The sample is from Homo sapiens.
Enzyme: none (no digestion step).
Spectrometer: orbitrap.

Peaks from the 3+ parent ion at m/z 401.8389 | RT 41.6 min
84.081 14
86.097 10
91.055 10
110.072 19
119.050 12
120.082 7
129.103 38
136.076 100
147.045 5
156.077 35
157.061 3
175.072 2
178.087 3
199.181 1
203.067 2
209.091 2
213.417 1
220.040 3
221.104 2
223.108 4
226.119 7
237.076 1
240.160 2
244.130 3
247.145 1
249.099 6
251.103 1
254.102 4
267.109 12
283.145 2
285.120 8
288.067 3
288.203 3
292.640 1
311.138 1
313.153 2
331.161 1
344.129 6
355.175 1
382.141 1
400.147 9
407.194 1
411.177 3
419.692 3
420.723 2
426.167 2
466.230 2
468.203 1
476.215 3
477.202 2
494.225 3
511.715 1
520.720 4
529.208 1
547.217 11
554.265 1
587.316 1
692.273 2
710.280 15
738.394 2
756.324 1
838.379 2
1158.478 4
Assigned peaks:
mz,ion
84.081,K-NH3 immonium
110.072,H immonium
120.082,F immonium
136.076,Y immonium
156.077,y1
175.072,int. SD-CO
203.067,int. SD
223.108,a2
244.130,int. DK
251.103,b2
267.109,y2-H2O
283.145,int. YF-CO
285.120,y2
311.138,int. YF
313.153,int. SDK-H2O
331.161,int. SDK
382.141,y3-H2O
400.147,y3
407.194,int. DKY
411.177,y6-NH3++
419.692,y6++
426.167,int. YFD
466.230,a4
468.203,y7-H2O++
476.215,b4-H2O
477.202,y7++
494.225,b4
511.715,y8-H2O++
520.720,y8++
529.208,y4-H2O
547.217,y4
554.265,int. DKYF
692.273,y5-H2O
710.280,y5
838.379,y6
Interpretation: YSDKYFDEH
Match confidence: confident
Mods: none | Monoisotopic mass: 1202.4880 Da | Matched intensity: 68% | Cleavages seen: 8 of 8 | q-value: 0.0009 | Protein: Cyclin-dependent kinases regulatory subunit 2 (CKS2, P33552) | Organism: Homo sapiens | Measured neutral mass: 1202.495 Da | Order taken from the database: none